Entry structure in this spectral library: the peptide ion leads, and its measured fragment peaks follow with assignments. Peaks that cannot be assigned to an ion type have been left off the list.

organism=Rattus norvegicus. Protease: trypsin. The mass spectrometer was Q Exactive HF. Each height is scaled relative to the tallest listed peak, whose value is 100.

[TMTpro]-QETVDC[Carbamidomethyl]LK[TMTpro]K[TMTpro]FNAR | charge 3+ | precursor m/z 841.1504
175.119 18 y_1; 305.214 12 tag ion; 433.273 19 b_1; 507.267 12 y_4; 562.315 15 b_2
877.458 48 b_5; 939.569 16 y_5; 1371.873 13 y_6; 1644.986 100 y_8; 1760.011 19 y_9
1859.074 15 y_10; 1960.130 27 y_11; 2089.171 30 y_12
Assignment confidence: almost certain, 99%

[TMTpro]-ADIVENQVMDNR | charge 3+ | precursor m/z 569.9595
158.092 4 y_1-NH3; 175.119 12 y_1; 226.082 14 int(EN-H2O); 243.109 6 int(NQ); 244.093 5 int(EN)
272.136 8 y_2-NH3; 289.162 50 y_2; 305.215 9 tag ion; 376.252 6 b_1; 404.189 9 y_3
491.279 82 b_2; 518.203 4 y_4-NH3; 535.230 38 y_4; 604.363 100 b_3; 634.298 33 y_5
675.439 5 a_4; 703.431 48 b_4; 745.330 8 y_6-NH3; 762.357 10 y_6; 832.474 20 b_5
859.372 6 y_7-NH3; 876.399 20 y_7; 946.518 6 b_6; 987.432 4 y_8-H2O; 988.416 12 y_8-NH3
1005.442 15 y_8
Assignment confidence: almost certain, 99%

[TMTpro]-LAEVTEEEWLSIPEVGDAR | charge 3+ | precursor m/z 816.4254
158.092 1 y_1-NH3; 159.092 60 immonium W; 175.119 6 y_1; 183.113 3 int(VT-H2O); 199.108 2 int(PE-CO)
201.123 2 int(VT); 213.087 3 int(TE-H2O); 227.103 5 int(PE); 229.129 1 y_2-NH3; 231.098 5 int(TE)
241.082 5 int(EE-H2O); 246.156 30 y_2; 259.092 11 int(EE); 305.214 1 tag ion; 326.171 2 int(PEV)
342.130 1 int(TEE-H2O); 360.140 5 int(TEE); 369.192 6 int(WLS-H2O); 370.124 1 int(EEE-H2O); 387.203 1 int(WLS)
388.135 2 int(EEE); 418.204 3 y_4; 418.298 7 b_1; 489.182 2 int(TEEE); 489.335 6 b_2
498.217 2 int(PEVGD); 517.273 9 y_5; 590.383 1 a_3; 618.378 27 b_3; 646.315 3 y_6
689.452 3 a_4; 717.447 40 b_4; 726.342 5 y_7-NH3; 743.368 100 y_7; 800.483 27 b_5-H2O
818.494 29 b_5; 856.452 14 y_8; 919.541 2 a_6; 925.469 1 y_9-H2O; 929.526 19 b_6-H2O
943.484 58 y_9; 947.536 24 b_6; 1048.582 2 a_7; 1056.568 21 y_10; 1058.569 2 b_7-H2O
1076.579 26 b_7; 1177.627 5 a_8; 1187.611 4 b_8-H2O; 1205.622 70 b_8; 1242.648 9 y_11
1371.690 3 y_12; 1391.701 14 b_9; 1573.807 3 b_11-H2O
Assignment confidence: almost certain, 99%

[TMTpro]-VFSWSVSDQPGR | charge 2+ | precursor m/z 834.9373
112.087 1 immonium R-NH3; 120.081 3 immonium F; 158.092 2 y_1-NH3; 159.092 2 immonium W; 175.119 5 y_1
215.114 2 y_2-NH3; 305.214 9 tag ion; 312.167 10 y_3-NH3; 329.193 10 y_3; 376.288 9 a_1
404.283 20 b_1; 439.241 8 y_4-H2O; 440.224 9 y_4-NH3; 457.252 43 y_4; 523.356 2 a_2
551.351 8 b_2; 572.278 2 y_5; 638.383 7 b_3; 659.311 3 y_6; 758.378 3 y_7
796.468 3 a_4; 824.463 5 b_4; 845.410 7 y_8; 893.484 4 b_5-H2O; 911.495 7 b_5
992.553 3 b_6-H2O; 1010.556 5 b_6; 1031.489 6 y_9; 1097.597 2 b_7; 1118.523 10 y_10
1212.622 13 b_8; 1247.579 2 y_11-H2O; 1265.591 26 y_11; 1340.681 4 b_9; 1668.865 100 prec
Assignment confidence: almost certain, 99%